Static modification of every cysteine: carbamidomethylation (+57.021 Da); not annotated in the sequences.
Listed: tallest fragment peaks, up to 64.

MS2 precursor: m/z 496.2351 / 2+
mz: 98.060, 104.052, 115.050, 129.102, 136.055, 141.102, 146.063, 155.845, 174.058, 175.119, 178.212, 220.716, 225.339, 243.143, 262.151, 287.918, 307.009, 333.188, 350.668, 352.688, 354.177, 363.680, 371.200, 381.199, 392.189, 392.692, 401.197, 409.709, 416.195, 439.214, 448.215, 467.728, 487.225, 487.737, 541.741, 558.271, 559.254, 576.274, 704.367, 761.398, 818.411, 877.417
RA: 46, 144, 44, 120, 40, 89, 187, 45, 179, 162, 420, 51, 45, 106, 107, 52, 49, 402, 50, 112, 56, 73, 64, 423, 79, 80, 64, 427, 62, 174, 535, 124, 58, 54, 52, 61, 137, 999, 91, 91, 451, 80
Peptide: (ac)-MK(gg)QDASR, probability 99%
Modifications: acetylation on the N-terminus and a diglycine remnant of ubiquitin on K2
Formula: C38H66N14O15S
Calculated mass: 990.4553 Da
Precursor error: +0.4 ppm
Share of listed intensity explained: 56%
Bond coverage: 6 of 6
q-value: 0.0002
Species: Homo sapiens
Order not shown by the fragments: none
Ions assigned: immonium M = 104.052, a1 = 146.063, b1 = 174.058, y1 = 175.119, y2 = 262.151, y3 = 333.188, y6-NH3++ = 401.197, y6++ = 409.709, b2 = 416.195, y4 = 448.215, precursor-H2O++ = 487.225, y5 = 576.274, y6 = 818.411

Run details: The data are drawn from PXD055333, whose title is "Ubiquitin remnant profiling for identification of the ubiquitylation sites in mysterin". Sample origin: Homo sapiens. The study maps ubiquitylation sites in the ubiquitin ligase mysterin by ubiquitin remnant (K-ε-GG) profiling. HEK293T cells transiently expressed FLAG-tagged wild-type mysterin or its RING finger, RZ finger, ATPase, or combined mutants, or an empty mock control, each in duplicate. Sample details: strain: HEK293T; material: cells; genotype: mysterin RING finger mutant (H4014N) overexpression; extract: K-ε-GG ubiquitin remnant peptide enrichment. Protease: trypsin. Mass spectrometer: Orbitrap Fusion Lumos. Fragmentation method: HCD.